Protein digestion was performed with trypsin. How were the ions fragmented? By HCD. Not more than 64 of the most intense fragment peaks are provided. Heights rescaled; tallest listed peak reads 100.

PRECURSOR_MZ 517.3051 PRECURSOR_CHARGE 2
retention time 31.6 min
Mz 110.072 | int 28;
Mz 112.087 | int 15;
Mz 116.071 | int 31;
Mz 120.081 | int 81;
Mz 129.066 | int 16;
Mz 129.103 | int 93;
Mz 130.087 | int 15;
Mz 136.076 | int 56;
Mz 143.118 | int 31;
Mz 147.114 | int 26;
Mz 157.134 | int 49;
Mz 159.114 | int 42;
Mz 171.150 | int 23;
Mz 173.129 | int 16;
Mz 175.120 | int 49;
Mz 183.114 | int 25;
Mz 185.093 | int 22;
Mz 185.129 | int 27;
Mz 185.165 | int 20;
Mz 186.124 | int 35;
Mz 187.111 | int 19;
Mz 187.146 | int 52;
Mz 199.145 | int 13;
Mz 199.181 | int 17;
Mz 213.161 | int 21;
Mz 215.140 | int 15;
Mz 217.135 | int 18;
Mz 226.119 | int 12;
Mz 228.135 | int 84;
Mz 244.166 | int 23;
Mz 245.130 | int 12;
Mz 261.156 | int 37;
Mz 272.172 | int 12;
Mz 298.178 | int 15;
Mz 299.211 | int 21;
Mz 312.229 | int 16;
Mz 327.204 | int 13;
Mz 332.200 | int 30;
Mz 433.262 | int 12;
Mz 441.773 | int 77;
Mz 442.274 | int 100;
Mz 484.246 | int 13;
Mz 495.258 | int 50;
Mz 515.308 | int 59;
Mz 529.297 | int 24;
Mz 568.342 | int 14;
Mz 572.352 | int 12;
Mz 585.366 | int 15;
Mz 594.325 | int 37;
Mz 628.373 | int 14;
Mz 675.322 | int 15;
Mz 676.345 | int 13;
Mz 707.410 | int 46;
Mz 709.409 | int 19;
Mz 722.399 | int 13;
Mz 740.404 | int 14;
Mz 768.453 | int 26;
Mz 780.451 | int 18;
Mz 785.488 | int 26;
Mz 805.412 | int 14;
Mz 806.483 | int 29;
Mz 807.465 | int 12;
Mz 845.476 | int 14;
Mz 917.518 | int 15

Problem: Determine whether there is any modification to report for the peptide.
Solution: None to report.

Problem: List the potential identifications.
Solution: GAVVLVYANK
Conf.: near certain, 99%

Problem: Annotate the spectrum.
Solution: 129.10 (y1-H2O), 228.14 (b3), 136.08 (imm. Y), 495.26 (y4), 707.41 (y6), 594.33 (y5), 261.16 (y2), 806.48 (y7), 147.11 (y1), 299.21 (a4), 129.07 (b2), 312.23 (internal-VVL), 130.09 (y1-NH3), 327.20 (b4)

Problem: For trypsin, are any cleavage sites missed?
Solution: The peptide contains none.

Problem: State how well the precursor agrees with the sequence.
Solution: Since the calculated m/z is 517.3057, the error works out to -1.1 ppm.

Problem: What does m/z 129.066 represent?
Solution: The signal at m/z 129.066 corresponds to b2, namely the first 2 residues (GA), charge 1+.